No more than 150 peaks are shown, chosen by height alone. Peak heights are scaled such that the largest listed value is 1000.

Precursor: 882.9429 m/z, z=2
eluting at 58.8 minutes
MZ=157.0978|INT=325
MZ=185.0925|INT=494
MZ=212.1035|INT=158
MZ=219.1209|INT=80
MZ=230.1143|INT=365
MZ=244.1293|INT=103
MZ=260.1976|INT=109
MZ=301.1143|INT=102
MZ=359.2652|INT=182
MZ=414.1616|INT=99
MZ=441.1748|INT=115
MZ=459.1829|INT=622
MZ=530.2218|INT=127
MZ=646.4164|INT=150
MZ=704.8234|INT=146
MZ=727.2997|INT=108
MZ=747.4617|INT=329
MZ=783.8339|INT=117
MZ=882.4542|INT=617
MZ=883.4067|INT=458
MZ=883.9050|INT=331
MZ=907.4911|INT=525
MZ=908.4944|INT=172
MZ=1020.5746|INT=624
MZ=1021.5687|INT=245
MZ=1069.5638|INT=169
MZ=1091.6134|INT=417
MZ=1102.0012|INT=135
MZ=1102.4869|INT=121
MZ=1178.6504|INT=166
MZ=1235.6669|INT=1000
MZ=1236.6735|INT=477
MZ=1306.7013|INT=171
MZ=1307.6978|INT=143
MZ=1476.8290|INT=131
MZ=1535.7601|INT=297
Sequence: [+57.0215]-ATNDAGSALC[+57.0215]TSSIVIK (0.65)
Observed mass: 1763.871 Da
Marked peaks:
- y2, 260.1976
- y3, 359.2652
- y6, 646.4164
- y7, 747.4617
- y8, 907.4911
- y9, 1020.5746
- y10, 1091.6134
- y11, 1178.6504
- y12, 1235.6669
- y13, 1306.7013
- y15, 1535.7601
- b2, 230.1143
- b4, 459.1829
- b5, 530.2218
- b2-H2O, 212.1035
- b4-H2O, 441.1748
- b8-H2O, 727.2997
- int NDA, 301.1143
- y8 isotope, 908.4944
- y12 isotope, 1236.6735
- y13 isotope, 1307.6978

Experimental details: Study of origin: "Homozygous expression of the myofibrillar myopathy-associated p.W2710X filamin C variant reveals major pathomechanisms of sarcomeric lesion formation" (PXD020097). Sample species: Mus musculus. Sample conditions: material: soleus muscle fiber sarcoplasm, laser-microdissected; extract: tryptic digest. Peptides were generated by digestion with trypsin. What were the spectra measured on? Q Exactive.